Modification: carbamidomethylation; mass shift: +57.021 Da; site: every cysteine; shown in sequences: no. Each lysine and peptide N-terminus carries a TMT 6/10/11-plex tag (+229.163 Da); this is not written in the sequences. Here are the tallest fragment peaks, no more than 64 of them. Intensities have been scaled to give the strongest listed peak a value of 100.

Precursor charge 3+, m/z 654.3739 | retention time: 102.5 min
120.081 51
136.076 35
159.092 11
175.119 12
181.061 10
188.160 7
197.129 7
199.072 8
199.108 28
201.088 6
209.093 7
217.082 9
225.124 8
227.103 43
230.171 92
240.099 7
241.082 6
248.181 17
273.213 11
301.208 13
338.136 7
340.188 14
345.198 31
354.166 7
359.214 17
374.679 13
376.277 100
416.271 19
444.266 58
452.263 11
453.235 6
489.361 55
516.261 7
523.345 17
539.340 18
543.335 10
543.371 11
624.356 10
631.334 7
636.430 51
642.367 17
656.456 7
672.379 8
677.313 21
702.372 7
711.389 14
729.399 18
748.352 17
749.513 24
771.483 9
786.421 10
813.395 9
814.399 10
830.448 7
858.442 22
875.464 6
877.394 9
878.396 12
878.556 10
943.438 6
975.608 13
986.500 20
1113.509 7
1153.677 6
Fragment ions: y1 at 376.277 | y2 at 489.361 | y3 at 636.430 | y4 at 749.513 | y5 at 878.556 | y6 at 975.608 | b1 at 345.198 | b2 at 444.266 | b4 at 642.367 | b5 at 729.399 | b6 at 858.442 | b7 at 986.500 | y7-H2O(2+) at 543.335 | b4-H2O at 624.356 | b5-H2O at 711.389 | a2 at 416.271 | a6 at 830.448 | int(VP) at 197.129 | int(SE-H2O) at 199.072 | int(PT) at 199.108 | int(PE-H2O) at 209.093 | int(SE) at 217.082 | int(PE) at 227.103 | int(PEL) at 340.188 | imm(F) at 120.081 | intact tag at 230.171
Matches:
#1 DVPTSEQPELFLK 0.99
Modifications: only the fixed ones; Bonds covered: 11 of 12; Protein's organism: Mus musculus; Stretches of unproven order: P3-T4

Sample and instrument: Biological source: Mus musculus. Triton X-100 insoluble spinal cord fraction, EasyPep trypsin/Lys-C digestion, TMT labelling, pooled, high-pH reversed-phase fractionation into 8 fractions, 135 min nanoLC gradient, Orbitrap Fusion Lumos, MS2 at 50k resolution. The sample: material: spinal cord, Triton X-100 insoluble fraction; extract: 0.5% Triton X-100 insoluble fraction. Cleavage enzyme: trypsin. Acquired on Orbitrap Fusion Lumos.